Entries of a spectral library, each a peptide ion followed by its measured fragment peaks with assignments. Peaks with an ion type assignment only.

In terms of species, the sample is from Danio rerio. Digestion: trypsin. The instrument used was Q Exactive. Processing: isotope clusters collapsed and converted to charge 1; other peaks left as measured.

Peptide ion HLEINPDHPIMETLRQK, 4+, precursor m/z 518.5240
102.055: 0.05 Imm-E
104.053: 0.04 Imm-M
110.071: 1.00 Imm-H
129.102: 0.06 y1-H2O
130.086: 0.05 y1-NH3
147.113: 0.06 y1
183.149: 0.27 int PI-CO
197.129: 0.05 int TL-H2O
211.143: 0.11 int PI
215.139: 0.13 int TL
223.155: 0.25 a2
235.118: 0.05 int HP
243.134: 0.06 int LE
251.150: 0.38 b2
323.206: 0.08 y5++
350.145: 0.12 int PDH
362.183: 0.15 b3-H2O
380.192: 0.11 b3
401.693: 0.05 b7-NH3++
418.232: 0.03 y10+++
431.272: 0.07 y3
478.727: 0.11 b8++
488.924: 0.05 y12+++
493.276: 0.08 b4
509.789: 0.06 y8++
544.353: 0.06 y4
607.320: 0.15 b5
645.404: 0.09 y5
649.325: 0.04 b11++
757.421: 0.03 y6-NH3
774.441: 0.11 y6
781.386: 0.03 y13-NH3++
819.396: 0.18 b7
905.483: 0.27 y7
1018.567: 0.04 y8
1115.620: 0.49 y9
1166.594: 0.17 b10
1234.665: 0.09 y10-H2O
1252.677: 0.13 y10
1464.761: 0.11 y12
Match probability: 99%